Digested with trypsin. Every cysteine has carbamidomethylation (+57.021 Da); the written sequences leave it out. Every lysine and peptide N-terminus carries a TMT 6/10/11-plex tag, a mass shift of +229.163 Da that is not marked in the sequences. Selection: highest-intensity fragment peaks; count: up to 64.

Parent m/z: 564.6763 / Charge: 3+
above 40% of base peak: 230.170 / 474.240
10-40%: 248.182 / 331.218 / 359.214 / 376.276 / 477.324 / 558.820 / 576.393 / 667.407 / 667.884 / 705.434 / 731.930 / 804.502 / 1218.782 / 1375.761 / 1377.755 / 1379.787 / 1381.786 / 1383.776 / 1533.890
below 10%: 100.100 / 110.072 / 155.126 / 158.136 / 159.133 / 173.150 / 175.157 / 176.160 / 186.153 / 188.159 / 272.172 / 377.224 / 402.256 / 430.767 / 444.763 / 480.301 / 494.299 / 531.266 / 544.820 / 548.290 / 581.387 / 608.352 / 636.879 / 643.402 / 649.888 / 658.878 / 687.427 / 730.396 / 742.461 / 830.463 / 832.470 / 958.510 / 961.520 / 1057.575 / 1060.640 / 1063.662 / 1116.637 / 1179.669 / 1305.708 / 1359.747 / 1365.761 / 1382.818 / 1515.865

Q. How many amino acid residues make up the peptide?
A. The peptide is 9 residues long.

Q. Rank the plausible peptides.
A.
1. EDGKVEVTK [high]

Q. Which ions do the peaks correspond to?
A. intact tag 230.17; b2 474.24; y7 1218.78; y2 477.32; y3 576.39; y1 376.28; y4 705.43; b6^2 558.82; b1 359.21; y5 804.50; a1 331.22; y8^2 667.41; b6 1116.64; b4^2 444.76; b3 531.27; internal-GKVE 643.40; b7^2 608.35; y4-H2O 687.43; b8^2 658.88; b5^2 494.30; y6^2 581.39

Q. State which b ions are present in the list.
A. b1, b2, b3, b4, b5, b6, b7 and b8.

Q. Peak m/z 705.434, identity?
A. The ion at m/z 705.434 is y4, corresponding to the last 4 residues (EVTK), charge 1+.

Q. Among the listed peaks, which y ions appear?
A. y1, y2, y3, y4, y5, y6, y7 and y8.

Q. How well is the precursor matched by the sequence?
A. Using the theoretical m/z of 564.6764, one obtains an error of -0.2 ppm.